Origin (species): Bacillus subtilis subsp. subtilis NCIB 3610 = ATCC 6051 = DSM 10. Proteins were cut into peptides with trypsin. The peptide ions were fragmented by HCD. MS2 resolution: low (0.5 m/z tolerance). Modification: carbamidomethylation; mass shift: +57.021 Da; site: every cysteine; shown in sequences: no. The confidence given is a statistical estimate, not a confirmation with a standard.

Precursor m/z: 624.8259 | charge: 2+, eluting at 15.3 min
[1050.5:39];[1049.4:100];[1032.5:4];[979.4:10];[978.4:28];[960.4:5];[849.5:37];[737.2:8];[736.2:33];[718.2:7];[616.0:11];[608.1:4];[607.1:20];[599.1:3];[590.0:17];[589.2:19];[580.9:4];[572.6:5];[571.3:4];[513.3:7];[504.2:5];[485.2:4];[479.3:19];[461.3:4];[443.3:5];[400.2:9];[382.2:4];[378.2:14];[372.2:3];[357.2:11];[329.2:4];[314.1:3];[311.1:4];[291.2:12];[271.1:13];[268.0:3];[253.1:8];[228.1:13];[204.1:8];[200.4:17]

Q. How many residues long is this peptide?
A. Its length is 12 residues.

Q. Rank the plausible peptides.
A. AKAEIEQTSSGK
Reliability: 99%

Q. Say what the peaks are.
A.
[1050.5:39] y10+ isotope;[1049.4:100] y10+;[1032.5:4] y10-NH3+;[979.4:10] y9+ isotope;[978.4:28] y9+;[960.4:5] y9-H2O+;[849.5:37] y8+;[737.2:8] y7+ isotope;[736.2:33] y7+;[718.2:7] unassigned;[616.0:11] precursor-H2O++;[608.1:4] unassigned;[607.1:20] unassigned;[599.1:3] unassigned;[590.0:17] unassigned;[589.2:19] y11++ or y6-H2O+;[580.9:4] unassigned;[572.6:5] unassigned;[571.3:4] unassigned;[513.3:7] b5+;[504.2:5] unassigned;[485.2:4] unassigned;[479.3:19] y5+;[461.3:4] y5-H2O+;[443.3:5] unassigned;[400.2:9] b4+;[382.2:4] b4-H2O+;[378.2:14] y4+;[372.2:3] a4+;[357.2:11] unassigned;[329.2:4] unassigned;[314.1:3] unassigned;[311.1:4] unassigned;[291.2:12] y3+;[271.1:13] b3+;[268.0:3] unassigned;[253.1:8] b3-H2O+;[228.1:13] unassigned;[204.1:8] y2+;[200.4:17] unassigned

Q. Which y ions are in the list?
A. y2, y3, y4, y5, y7, y8, y9 and y10.

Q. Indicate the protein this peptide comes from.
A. DNA gyrase subunit A (gyrA, P05653), residues 245 to 256.

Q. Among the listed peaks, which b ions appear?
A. b3, b4 and b5.